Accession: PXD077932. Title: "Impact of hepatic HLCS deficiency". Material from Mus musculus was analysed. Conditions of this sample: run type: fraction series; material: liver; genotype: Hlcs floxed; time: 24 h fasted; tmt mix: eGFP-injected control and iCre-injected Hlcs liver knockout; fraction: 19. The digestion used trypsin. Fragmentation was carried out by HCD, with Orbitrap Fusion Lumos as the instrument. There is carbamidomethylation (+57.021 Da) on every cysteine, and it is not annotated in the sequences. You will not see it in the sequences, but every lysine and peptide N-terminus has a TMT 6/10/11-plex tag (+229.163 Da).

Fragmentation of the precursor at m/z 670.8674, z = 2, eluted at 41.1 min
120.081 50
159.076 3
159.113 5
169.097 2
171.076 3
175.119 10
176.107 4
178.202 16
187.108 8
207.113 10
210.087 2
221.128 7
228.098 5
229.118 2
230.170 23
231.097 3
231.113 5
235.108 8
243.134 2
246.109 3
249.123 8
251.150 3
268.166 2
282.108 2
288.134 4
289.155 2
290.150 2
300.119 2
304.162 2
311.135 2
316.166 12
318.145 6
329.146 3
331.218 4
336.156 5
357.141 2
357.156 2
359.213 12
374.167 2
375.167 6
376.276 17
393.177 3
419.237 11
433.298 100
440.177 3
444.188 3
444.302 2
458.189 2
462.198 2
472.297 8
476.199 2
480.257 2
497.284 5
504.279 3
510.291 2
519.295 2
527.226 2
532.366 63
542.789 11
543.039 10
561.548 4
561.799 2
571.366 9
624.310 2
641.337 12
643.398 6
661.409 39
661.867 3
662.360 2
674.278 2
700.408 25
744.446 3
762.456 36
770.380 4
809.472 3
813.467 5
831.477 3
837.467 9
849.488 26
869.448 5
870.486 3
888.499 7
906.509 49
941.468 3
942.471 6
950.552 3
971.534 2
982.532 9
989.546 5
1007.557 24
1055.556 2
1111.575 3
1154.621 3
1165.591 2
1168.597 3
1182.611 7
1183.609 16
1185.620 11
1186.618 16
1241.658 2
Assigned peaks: 175.119 y(1), 304.162 y(2), 504.279 y(4), 641.337 y(5), 770.380 y(6), 869.448 y(7), 982.532 y(8), 359.213 b(1), 472.297 b(2), 571.366 b(3), 700.408 b(4), 837.467 b(5), 419.237 b(5)(2+), 950.552 b(6), 519.295 b(7)(2+), 374.167 y(3)-NH3, 624.310 y(5)-NH3, 510.291 b(7)-H2O(2+), 331.218 a(1), 444.302 a(2), 809.472 a(5), 661.867 parent-H2O(2+), 662.360 parent-NH3(2+), 230.170 intact tag
Putative peptide: EIVEHLSER (confidence 85%)
Theoretical neutral mass: 1339.7299 Da | Error: -7.2 ppm | Intensity explained: 19% | Precursor neutral mass: 1339.720 Da